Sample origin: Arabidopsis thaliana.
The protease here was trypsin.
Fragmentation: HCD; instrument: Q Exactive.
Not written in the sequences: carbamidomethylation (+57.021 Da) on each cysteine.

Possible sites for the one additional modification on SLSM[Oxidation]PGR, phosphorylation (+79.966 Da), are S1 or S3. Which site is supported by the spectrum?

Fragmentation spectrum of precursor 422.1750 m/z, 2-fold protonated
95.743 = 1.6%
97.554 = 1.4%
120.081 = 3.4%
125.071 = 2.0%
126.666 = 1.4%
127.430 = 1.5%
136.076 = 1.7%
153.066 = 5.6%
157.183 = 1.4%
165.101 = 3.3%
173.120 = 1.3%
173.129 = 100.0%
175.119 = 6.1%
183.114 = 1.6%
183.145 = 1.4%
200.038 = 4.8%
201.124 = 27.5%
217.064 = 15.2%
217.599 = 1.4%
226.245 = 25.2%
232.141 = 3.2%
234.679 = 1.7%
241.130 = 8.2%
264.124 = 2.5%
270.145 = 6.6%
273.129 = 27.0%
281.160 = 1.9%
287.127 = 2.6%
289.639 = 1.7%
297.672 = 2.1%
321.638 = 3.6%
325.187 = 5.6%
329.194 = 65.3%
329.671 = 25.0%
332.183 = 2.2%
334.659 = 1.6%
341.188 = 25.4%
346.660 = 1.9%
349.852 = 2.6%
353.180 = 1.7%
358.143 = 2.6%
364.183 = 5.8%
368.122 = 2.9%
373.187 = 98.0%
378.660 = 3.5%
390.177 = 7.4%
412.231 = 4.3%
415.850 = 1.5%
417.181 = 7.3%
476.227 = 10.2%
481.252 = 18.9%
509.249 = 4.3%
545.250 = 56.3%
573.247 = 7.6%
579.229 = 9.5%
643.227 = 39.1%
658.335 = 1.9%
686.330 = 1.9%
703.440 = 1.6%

When tested against b2 at 201.124, y6(2+) at 378.660 and y5 at 643.227, the placement at S3 holds and the placement at S1 does not. Modification site S3, peptide SLS[Phospho]M[Oxidation]PGR.

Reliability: 99%
Fragment assignments:
173.129: a2
175.119: y1
183.114: b2-18
201.124: b2
232.141: y2
270.145: b3-98
273.129: y5-98(2+)
329.194: y3
329.671: y6-98(2+)
346.660: y6-64(2+)
368.122: b3
373.187: parent-98(2+)
378.660: y6(2+)
390.177: parent-64(2+)
412.231: y4-64
417.181: b4-98
476.227: y4
545.250: y5-98
579.229: y5-64
643.227: y5
658.335: y6-98